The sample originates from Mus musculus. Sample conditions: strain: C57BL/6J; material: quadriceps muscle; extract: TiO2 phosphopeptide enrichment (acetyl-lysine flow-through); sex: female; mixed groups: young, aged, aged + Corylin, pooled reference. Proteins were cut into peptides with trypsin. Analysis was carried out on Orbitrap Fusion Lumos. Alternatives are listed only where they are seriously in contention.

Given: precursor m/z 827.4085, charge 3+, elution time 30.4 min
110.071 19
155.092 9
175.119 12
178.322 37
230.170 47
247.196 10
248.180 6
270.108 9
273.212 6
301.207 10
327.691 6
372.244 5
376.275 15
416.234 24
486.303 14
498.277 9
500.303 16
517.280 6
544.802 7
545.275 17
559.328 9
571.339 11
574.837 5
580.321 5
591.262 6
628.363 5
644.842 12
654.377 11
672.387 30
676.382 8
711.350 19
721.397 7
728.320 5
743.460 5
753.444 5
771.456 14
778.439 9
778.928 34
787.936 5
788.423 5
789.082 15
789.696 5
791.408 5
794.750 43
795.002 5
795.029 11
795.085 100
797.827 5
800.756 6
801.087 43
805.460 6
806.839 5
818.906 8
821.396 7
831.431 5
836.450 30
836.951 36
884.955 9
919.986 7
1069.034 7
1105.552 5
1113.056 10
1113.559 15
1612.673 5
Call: (tmt)-ADEPS(ph)PPAEEK(tmt)DEGGGK(tmt)
Conf.: 0.99
Also possible: none close
Molecular formula: C94[13C]12H170N22[15N]3O40P; Theoretical neutral mass: 2479.2088 Da; Mass error: -2.1 ppm; Species: Mus musculus; Neutral mass: 2479.204 Da; Order not fixed by the main ion series: P4-S5, P6-E10, E13-G16
Explained peaks: 376.28 is y1, 676.38 is y5, 791.41 is y6, 574.84 is y7++, 836.45 is y12++, 301.21 is b1, 416.23 is b2, 545.28 is b3, 711.35 is b5-H3PO4, 273.21 is a1, 517.28 is a3, 794.75 is parent-H3PO4+++, 230.17 is whole tag, 795.09 is parent-H3PO4+++ 13C, 836.95 is y12++ 13C